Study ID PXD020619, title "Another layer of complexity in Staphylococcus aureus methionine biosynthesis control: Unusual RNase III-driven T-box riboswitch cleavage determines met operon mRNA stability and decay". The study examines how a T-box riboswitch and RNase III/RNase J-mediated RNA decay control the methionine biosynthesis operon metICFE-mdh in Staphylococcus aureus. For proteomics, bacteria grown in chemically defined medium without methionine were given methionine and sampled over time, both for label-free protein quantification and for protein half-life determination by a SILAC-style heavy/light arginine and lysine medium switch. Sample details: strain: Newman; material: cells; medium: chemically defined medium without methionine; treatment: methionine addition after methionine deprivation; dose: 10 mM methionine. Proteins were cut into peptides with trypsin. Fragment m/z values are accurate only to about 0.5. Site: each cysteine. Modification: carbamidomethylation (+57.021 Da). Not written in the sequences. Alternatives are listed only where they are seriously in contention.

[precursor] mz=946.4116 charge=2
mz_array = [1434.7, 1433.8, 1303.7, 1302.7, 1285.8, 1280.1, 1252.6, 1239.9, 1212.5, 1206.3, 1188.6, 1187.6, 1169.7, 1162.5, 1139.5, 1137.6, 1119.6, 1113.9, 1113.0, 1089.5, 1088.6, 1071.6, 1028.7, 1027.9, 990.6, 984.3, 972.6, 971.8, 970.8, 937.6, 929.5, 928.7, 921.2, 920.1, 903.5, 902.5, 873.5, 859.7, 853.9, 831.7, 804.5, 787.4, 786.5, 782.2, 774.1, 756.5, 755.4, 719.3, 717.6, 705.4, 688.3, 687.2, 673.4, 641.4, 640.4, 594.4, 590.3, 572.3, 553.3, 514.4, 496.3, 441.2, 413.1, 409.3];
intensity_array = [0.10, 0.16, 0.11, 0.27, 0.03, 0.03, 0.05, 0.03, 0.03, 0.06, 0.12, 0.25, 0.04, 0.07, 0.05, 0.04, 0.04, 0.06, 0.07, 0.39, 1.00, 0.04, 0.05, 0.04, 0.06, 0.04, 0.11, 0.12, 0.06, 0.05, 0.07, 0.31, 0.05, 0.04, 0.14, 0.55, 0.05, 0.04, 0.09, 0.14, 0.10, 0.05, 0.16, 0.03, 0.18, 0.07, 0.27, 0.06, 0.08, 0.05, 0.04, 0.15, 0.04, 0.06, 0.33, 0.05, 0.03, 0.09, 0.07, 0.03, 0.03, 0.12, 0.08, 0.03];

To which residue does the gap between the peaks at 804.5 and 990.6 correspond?
Delta = 186.1; match: tryptophan (W) (residue mass 186.1).

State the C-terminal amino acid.
Arginine (R).

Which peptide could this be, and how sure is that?
ETDIMDVWFDSGSSHR[Label:13C(6)15N(4)]
Confidence: 99%

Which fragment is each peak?
409.3: y(3)
441.2: b(4)-H2O
496.3: y(4)
553.3: y(5)
572.3: b(5)-H2O
590.3: b(5)
594.4: y(10)++
640.4: y(6)
641.4: y(6) isotope
687.2: b(6)-H2O
705.4: b(6)
717.6: y(12)++
755.4: y(7)
756.5: y(7) isotope
774.1: y(13)++
786.5: b(7)-H2O
804.5: b(7)
831.7: y(14)++
902.5: y(8)
903.5: y(8) isotope
937.6: parent-H2O++
990.6: b(8)
1071.6: y(9)-NH3
1088.6: y(9)
1089.5: y(9) isotope
1119.6: b(9)-H2O
1137.6: b(9)
1169.7: y(10)-H2O
1187.6: y(10)
1188.6: y(10) isotope
1252.6: b(10)
1302.7: y(11)
1303.7: y(11) isotope
1433.8: y(12)
1434.7: y(12) isotope

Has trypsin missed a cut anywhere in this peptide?
There are none.

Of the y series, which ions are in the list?
y3, y4, y5, y6, y7, y8, y9, y10, y11, y12, y13 and y14.

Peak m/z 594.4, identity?
The ion y(10)++ accounts for m/z 594.4: the last 10 residues (VWFDSGSSHR), charge 2+.